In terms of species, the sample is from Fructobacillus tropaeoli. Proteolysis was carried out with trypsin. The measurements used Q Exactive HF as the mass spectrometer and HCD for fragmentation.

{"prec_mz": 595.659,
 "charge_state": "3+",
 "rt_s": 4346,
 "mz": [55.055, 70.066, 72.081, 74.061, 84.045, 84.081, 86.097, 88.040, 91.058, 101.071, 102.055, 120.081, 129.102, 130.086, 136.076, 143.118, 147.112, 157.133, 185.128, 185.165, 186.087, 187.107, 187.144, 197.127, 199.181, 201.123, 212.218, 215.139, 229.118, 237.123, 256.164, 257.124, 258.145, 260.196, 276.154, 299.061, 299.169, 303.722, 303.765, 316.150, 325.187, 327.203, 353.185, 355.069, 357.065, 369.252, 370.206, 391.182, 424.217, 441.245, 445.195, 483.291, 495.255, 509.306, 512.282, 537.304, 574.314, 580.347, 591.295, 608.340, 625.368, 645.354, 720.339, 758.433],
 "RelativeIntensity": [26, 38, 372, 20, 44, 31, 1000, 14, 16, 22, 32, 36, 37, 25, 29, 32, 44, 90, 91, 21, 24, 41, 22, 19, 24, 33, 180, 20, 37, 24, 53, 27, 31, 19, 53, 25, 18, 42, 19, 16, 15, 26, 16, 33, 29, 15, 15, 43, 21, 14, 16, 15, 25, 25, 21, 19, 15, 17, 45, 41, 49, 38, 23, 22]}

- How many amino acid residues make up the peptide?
  A total of 17 residues.

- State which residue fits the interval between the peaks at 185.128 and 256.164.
  Observed 71.036, residue mass 71.037, matched to alanine (A).

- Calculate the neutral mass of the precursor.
  1783.955 Da, the result of (m/z minus 1.00728) times 3.

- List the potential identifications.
  LAAIANALLDVESLDEK
ID confidence: high, 99%

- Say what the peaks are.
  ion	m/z
immonium V	72.081
y1 2+	74.061
immonium E-H2O	84.045
immonium K-NH3	84.081
immonium L/I	86.097
immonium D	88.040
immonium E	102.055
y1-H2O	129.102
y1-NH3	130.086
y1	147.112
a2	157.133
b2	185.128
internal AN	186.087
internal SL	201.123
internal LD	229.118
b3	256.164
internal ANA	257.124
y2-H2O	258.145
y2	276.154
internal IAN	299.169
internal VES	316.150
internal AAIA	327.203
b4	369.252
internal AIAN	370.206
y3	391.182
internal ESLD	445.195
b6-NH3	537.304
y5	591.295
b7-NH3	608.340
b7	625.368
y6	720.339

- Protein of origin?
  ATP-dependent zinc metalloprotease FtsH (ftsH, A0ABN9YVI6), residues 604 to 620.

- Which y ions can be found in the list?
  y1, y2, y3, y5 and y6.